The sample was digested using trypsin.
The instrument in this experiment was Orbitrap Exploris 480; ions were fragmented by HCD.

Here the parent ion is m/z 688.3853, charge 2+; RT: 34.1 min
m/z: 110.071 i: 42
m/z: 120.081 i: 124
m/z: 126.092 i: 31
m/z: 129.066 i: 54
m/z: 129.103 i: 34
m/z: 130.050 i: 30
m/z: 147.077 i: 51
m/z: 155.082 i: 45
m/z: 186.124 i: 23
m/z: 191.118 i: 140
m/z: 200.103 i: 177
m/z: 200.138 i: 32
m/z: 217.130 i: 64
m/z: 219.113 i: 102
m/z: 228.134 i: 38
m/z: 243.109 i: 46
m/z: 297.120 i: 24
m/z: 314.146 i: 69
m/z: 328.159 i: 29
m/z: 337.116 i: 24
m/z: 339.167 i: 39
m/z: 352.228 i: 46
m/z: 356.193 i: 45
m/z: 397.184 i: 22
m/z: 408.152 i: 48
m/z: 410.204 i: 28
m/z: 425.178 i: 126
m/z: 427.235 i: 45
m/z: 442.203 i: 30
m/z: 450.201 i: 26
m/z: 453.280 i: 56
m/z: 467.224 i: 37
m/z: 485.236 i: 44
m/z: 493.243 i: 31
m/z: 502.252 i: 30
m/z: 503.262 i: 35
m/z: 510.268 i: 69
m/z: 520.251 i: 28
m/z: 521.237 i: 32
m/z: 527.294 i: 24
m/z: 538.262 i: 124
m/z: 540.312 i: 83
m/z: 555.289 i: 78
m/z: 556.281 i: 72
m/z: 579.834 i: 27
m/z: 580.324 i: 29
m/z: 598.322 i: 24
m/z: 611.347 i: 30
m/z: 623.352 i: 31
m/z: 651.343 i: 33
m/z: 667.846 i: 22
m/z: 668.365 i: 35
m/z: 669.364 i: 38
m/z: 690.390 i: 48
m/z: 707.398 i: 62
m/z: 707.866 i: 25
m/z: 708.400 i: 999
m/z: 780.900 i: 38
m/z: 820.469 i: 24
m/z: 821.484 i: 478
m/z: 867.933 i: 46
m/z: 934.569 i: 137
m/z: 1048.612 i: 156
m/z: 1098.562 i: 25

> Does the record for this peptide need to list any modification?
Yes. On the peptide: a heavy SILAC label on K15.

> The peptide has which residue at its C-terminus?
Lysine, i.e. K.

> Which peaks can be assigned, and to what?
708.400 [y8], 821.484 [y9], 200.103 [b3], 1048.612 [y11], 934.569 [y10], 425.178 [b5-NH3], 538.262 [b6-NH3], 540.312 [y6], 555.289 [b6], 314.146 [internal AQN], 453.280 [y5], 129.066 [b2], 690.390 [y8-H2O], 243.109 [internal QN], 352.228 [y4], 356.193 [internal QNI], 485.236 [internal PASTGA], 228.134 [internal NI], 651.343 [b7-NH3], 200.138 [internal NI-CO], 442.203 [b5], 611.347 [y7], 580.324 [y12-NH3^2+], 328.159 [b4], 579.834 [y12-H2O^2+], 527.294 [a6]

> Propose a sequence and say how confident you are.
GAAQNIIPASTGAAK[Label:13C(6)] [0.99]

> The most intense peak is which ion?
That's y8 at m/z 708.400, in other words the last 8 residues (PASTGAAK), charge 1+.

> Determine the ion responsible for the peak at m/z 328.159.
It is b4 at m/z 328.159: the first 4 residues (GAAQ), charge 1+.